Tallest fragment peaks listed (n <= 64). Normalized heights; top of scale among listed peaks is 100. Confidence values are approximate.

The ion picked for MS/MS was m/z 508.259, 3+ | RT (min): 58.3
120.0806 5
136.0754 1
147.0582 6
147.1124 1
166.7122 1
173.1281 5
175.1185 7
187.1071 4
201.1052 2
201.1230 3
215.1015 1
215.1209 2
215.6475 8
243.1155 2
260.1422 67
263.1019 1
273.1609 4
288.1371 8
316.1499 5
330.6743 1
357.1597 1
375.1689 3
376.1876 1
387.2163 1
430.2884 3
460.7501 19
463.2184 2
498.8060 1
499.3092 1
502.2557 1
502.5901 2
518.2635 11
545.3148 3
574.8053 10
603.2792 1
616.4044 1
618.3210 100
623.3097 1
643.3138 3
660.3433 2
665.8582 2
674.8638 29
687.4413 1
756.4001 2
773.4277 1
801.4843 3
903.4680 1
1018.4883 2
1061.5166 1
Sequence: [+43.0058]-MLSLDFLDDVRR [near certain]
Elemental formula: C65H107N19O21S | Matched intensity: 94% | Cleavages seen: 10 of 11 | Source protein: Signal peptidase complex catalytic subunit SEC11A (SEC11A, P67812) | Residues: 1-12 | Organism: Homo sapiens | Residues whose order the peaks leave open: V10-R11
What each peak is:
120.0806 → immonium F
147.0582 → a(1)+
173.1281 → internal-LS-CO
175.1185 → y(1)+
187.1071 → internal-DV-CO
201.1230 → internal-LS
215.1015 → internal-DV
215.6475 → y(3)++
260.1422 → a(2)+
263.1019 → internal-DF
273.1609 → y(4)++
288.1371 → b(2)+
316.1499 → internal-SLD
330.6743 → y(5)++
357.1597 → b(3)-H2O+
375.1689 → b(3)+
376.1876 → internal-LDF
387.2163 → y(6)++
430.2884 → y(3)+
460.7501 → y(7)++
463.2184 → internal-SLDF
502.2557 → parent-H2O+++
518.2635 → y(8)++
545.3148 → y(4)+
574.8053 → y(9)++
603.2792 → b(5)+
618.3210 → y(10)++
643.3138 → y(5)-NH3+
660.3433 → y(5)+
665.8582 → y(11)-H2O++
674.8638 → y(11)++
756.4001 → y(6)-NH3+
773.4277 → y(6)+
903.4680 → y(7)-NH3+
1018.4883 → y(8)-NH3+

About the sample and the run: Taxonomy: Homo sapiens. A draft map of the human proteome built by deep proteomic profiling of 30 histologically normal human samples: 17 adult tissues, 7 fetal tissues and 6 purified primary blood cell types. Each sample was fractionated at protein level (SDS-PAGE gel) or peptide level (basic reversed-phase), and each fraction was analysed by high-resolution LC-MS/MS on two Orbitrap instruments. Recorded for this sample: clinical group: histologically normal; time: fetal; material: brain; extract: SDS-PAGE gel protein fractionation; method: gel fractionation, LTQ Orbitrap Velos; fraction: 26. The enzyme used for digestion was trypsin. Ions fragmented via HCD.